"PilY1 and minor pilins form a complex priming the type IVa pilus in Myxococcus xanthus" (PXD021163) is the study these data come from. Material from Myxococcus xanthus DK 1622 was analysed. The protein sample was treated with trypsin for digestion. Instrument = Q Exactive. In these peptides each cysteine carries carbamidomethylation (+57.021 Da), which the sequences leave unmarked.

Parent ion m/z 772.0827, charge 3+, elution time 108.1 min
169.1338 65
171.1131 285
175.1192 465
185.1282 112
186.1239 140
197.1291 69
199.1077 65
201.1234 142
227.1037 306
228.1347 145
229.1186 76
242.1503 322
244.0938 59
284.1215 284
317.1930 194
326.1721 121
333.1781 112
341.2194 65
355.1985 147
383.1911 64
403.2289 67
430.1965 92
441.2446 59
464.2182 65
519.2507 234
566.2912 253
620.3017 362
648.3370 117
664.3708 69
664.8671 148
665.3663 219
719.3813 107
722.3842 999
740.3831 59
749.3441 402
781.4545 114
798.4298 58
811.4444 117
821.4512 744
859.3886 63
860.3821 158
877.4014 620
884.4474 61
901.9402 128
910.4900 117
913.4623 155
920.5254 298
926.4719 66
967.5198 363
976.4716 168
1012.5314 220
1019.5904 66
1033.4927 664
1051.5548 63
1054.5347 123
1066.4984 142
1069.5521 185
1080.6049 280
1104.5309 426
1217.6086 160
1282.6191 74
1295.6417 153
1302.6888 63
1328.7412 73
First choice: VAASLQDLDVGPEVVVGVYLDR
Certainty: very high, 99%
Runners-up: none in contention
Calculated mass: 2313.2216 Da | Intensity explained: 42% | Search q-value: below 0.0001 | Protein match: Non-ribosomal peptide synthetase (MXAN_4296, Q1D4F2) | Residues: 568-589 | Taxon: Myxococcus xanthus | Order not shown by the fragments: V1-A2, S4-L8, P12-E13, L20-D21
Fragment matches:
171.1131	b2
175.1192	y1
242.1503	b3
284.1215	int. GPE
326.1721	int. PEV
383.1911	int. VGPE
403.2289	y3
566.2912	y4
648.3370	y5-NH3
665.3663	y5
722.3842	y6
798.4298	b8
821.4512	y7
913.4623	b9
920.5254	y8
1012.5314	b10
1019.5904	y9
1051.5548	b11-H2O
1069.5521	b11
1295.6417	b13
1302.6888	y12